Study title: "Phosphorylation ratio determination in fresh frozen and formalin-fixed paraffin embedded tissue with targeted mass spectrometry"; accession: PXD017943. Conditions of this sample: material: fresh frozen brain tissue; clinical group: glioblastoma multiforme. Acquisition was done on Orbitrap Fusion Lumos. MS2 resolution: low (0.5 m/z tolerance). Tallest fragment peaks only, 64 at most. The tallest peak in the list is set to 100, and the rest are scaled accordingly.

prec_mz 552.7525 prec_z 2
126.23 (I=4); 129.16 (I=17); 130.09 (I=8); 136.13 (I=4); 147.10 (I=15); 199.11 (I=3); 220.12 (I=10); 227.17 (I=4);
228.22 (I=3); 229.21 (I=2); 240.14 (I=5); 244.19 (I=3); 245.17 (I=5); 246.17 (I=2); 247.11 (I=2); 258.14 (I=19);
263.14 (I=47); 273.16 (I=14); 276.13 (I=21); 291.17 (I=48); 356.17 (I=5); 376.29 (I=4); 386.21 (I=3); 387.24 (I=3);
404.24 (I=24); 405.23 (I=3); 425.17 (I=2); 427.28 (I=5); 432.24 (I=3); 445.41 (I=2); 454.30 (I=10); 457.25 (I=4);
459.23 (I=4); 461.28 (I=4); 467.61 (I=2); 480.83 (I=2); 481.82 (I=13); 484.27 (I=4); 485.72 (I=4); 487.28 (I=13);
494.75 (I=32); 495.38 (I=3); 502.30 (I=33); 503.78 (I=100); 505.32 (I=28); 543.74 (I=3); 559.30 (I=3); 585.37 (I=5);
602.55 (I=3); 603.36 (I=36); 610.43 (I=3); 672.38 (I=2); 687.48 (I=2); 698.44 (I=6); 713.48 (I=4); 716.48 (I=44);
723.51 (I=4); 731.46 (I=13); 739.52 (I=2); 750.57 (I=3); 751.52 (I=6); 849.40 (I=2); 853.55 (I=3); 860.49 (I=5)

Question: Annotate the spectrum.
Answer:
503.78: parent-H3PO4(2+)
603.36: b5-H3PO4
404.24: y3
276.13: y2 or b2
258.14: b2-H2O or y2-H2O
129.16: y1-H2O
147.10: y1
731.46: b6-H3PO4 or y6-H3PO4
860.49: b7-H3PO4
386.21: y3-H2O

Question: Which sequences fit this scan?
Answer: {"FKES[Phospho]EKEK": "99%"}

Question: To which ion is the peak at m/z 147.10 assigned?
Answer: The ion y1 accounts for m/z 147.10: the last residue (K), charge 1+.

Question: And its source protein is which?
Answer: Pericentrin (PCNT, O95613), residues 438 to 445.

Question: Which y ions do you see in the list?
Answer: y1 and y3.